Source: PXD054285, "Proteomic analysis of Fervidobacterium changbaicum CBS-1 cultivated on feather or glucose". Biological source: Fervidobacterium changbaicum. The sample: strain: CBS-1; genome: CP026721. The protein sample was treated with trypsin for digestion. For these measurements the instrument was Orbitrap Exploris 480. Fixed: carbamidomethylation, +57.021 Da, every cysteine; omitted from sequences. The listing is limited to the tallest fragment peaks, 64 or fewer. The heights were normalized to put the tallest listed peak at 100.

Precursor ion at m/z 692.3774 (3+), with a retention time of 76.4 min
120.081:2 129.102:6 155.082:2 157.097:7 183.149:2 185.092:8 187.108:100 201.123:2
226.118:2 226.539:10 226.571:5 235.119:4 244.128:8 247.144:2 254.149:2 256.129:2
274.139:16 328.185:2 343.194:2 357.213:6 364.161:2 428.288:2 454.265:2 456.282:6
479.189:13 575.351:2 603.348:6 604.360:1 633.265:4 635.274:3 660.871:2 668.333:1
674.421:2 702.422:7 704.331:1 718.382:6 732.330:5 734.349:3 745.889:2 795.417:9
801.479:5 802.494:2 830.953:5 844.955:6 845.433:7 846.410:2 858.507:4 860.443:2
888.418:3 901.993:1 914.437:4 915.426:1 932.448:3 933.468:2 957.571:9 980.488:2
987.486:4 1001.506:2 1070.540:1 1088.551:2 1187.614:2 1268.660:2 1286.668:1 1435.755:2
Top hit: KDIVFVVGVPHEDPGVISPA
Conf.: almost certain, 99%
Precursor mass error: +0.2 ppm
Matched intensity: 75%
Bonds covered: 14 of 19
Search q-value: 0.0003
Termini: one end was not made by the enzyme
Matched peaks: y2 (187.108) | y3 (274.139) | b2 (244.128) | b3 (357.213) | b4 (456.282) | b5 (603.348) | b6 (702.422) | b7 (801.479) | b8 (858.507) | b9 (957.571) | b12++ (660.871) | b13 (1435.755) | b13++ (718.382) | b15++ (795.417) | b16++ (844.955) | y3-H2O (256.129) | b2-H2O (226.118) | a4 (428.288) | a5 (575.351) | a6 (674.421) | VG-CO internal (129.102) | PG internal (155.082) | VG internal (157.097) | SP internal (185.092) | IS internal (201.123) | PH internal (235.119) | VF internal (247.144) | GVP internal (254.149) | DIV internal (328.185) | PHE internal (364.161) | PGVIS internal (454.265) | PHED internal (479.189) | PHEDPG internal (633.265) | imm. F (120.081)